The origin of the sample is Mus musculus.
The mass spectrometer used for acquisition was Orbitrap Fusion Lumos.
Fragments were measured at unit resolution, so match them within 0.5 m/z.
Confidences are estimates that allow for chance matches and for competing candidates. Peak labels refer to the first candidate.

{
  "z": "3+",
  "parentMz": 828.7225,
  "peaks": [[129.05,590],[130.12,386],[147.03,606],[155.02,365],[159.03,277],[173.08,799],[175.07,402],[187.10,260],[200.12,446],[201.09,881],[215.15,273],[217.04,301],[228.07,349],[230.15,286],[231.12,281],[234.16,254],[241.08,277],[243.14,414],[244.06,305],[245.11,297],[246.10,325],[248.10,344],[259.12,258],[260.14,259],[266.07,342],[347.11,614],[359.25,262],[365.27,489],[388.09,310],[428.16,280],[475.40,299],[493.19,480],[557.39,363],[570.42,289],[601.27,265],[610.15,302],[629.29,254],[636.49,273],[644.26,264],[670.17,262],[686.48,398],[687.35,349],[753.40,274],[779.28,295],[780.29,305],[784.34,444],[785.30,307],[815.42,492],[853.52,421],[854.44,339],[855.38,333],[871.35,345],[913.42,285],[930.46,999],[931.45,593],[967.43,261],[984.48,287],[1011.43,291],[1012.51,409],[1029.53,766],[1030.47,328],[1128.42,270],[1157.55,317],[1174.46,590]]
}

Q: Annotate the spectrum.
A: 147.03 = y1; 234.16 = y2; 913.42 = y8; 228.07 = b2; 365.27 = b3; 493.19 = b4; 871.35 = b8; 984.48 = b9; 1128.42 = b11; 780.29 = b22+++; 129.05 = y1-H2O; 629.29 = y6-H3PO4; 815.42 = y8-H3PO4; 930.46 = y9-H3PO4; 1029.53 = y10-H3PO4; 347.11 = b3-H2O; 967.43 = b9-NH3; 200.12 = a2; 784.34 = y7 or b7; 1011.43 = y20-H3PO4++ or y9-NH3; 931.45 = y9-H3PO4 isotope; 1030.47 = y10-H3PO4 isotope

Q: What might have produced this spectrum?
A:
#1 NLHQSGFSLSGTQVDEGVRS[+79.9663]ASK (highly likely, 95%)

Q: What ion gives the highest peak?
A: The annotation at m/z 930.46 is y9-H3PO4, which stands for the last 9 residues (DEGVRSASK), charge 1+ after loss of phosphoric acid.

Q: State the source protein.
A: Dihydropyrimidinase-related protein 3 (Dpysl3, Q62188), residues 532 to 554.